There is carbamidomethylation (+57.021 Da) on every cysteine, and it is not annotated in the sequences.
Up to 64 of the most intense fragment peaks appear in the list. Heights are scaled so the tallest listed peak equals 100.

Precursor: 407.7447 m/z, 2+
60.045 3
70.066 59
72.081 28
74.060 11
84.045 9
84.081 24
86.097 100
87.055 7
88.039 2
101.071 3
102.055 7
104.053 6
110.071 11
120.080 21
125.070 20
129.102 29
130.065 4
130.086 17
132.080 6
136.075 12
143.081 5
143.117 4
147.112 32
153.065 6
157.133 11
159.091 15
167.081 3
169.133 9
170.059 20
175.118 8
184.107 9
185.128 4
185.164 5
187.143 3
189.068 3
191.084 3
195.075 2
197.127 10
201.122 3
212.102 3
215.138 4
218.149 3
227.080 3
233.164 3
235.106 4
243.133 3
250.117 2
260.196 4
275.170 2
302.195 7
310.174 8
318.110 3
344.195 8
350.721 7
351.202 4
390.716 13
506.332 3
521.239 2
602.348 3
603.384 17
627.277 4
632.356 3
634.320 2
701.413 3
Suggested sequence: NPPVFLK
Certainty: 0.35
Alternatives: LPVMLNK (confidence 0.20)
More than one sequence is compatible with the scan.
Observed mass: 813.475 Da
Marked peaks (first sequence): 70.07: immonium P, 72.08: immonium V, 84.08: immonium K-NH3, 86.10: immonium L/I, 87.06: a1, 120.08: immonium F, 129.10: y1-H2O, 130.09: y1-NH3, 147.11: y1, 169.13: internal-PV-CO, 184.11: a2, 195.08: b2-NH3, 197.13: internal-PV, 212.10: b2, 260.20: y2, 302.20: y5^2, 344.20: internal-PVF, 350.72: y6^2, 506.33: y4, 603.38: y5

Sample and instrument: Species of origin: Sparus aurata. Recorded for this sample: material: skin mucus; treatment: hypoxia. Enzymatic digestion was performed using trypsin. Tandem mass spectra were obtained on Q Exactive.